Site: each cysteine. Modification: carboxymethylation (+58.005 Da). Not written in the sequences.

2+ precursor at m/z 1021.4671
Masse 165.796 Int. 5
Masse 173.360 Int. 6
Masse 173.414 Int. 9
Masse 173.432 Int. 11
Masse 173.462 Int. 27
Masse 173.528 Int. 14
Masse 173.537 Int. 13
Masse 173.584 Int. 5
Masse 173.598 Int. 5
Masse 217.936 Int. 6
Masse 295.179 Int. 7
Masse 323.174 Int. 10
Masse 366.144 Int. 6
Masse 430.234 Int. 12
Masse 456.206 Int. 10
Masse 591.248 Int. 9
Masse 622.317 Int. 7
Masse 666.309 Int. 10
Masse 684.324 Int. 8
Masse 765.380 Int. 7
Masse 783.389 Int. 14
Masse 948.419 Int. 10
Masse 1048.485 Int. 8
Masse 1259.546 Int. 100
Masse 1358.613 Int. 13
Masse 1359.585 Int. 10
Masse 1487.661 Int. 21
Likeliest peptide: GPSVDVEVPDVDLECPDAK [good]
Modifications: only the fixed ones; Molecular formula: C86H136N20O35S; Calculated monoisotopic mass: 2040.9198 Da; Mass error: -0.1 ppm; Backbone bonds with an ion: 6 of 18; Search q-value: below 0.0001; Neutral mass: 2040.920 Da; Stretches of unproven order: G1-D5, P9-E14, P16-K19
Marked peaks: 323.174 -> b4-H2O, 430.234 -> y4, 456.206 -> b5, 591.248 -> y5, 666.309 -> b7-H2O, 684.324 -> b7, 765.380 -> b8-H2O, 783.389 -> b8, 1259.546 -> y11, 1358.613 -> y12, 1487.661 -> y13

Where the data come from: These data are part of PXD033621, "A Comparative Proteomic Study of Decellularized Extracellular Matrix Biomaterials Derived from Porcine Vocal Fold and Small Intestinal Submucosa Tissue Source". Organism: Sus scrofa. Experimental condition: material: vocal fold; treatment: native (not decellularized). Peptides were produced with trypsin as the protease. Instrument for these spectra: Orbitrap Fusion.